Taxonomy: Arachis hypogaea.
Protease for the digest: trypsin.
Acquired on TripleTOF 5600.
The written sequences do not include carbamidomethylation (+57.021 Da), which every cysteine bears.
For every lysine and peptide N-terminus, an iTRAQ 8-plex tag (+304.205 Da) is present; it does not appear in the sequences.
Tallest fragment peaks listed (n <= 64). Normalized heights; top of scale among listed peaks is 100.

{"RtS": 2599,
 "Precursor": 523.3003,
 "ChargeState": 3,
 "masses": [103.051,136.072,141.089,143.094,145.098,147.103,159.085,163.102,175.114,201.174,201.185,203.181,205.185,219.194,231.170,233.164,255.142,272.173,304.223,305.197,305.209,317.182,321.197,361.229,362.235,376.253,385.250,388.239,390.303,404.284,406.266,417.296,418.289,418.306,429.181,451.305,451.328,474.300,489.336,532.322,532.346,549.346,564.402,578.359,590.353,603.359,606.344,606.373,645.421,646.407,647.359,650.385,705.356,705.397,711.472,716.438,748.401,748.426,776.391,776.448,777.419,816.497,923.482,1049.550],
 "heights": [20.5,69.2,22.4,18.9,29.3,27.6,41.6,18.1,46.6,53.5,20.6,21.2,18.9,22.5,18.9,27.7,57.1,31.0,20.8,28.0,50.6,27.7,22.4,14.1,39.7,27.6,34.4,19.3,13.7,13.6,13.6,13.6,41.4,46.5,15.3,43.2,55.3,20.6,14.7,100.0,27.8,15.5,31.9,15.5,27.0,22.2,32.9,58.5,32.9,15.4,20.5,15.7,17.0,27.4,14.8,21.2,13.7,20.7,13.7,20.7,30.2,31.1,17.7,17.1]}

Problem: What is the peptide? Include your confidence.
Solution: IDGGEFLFLPR
Reliability: 99%

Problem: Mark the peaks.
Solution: 255.142: y2-NH3, 272.173: y2, 385.250: y3, 390.303: a1, 418.289: b1, 532.322: y4, 590.353: b3, 645.421: y5, 647.359: b4, 923.482: b6

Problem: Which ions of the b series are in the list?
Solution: b1, b3, b4 and b6.

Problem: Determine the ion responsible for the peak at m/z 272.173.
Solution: Identity of m/z 272.173: y2 - the last 2 residues (PR), charge 1+.

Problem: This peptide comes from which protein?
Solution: UBA domain-containing protein (Ahy_B03g061739, A0A444ZRV1), residues 379 to 389 (shared; other genes: 1).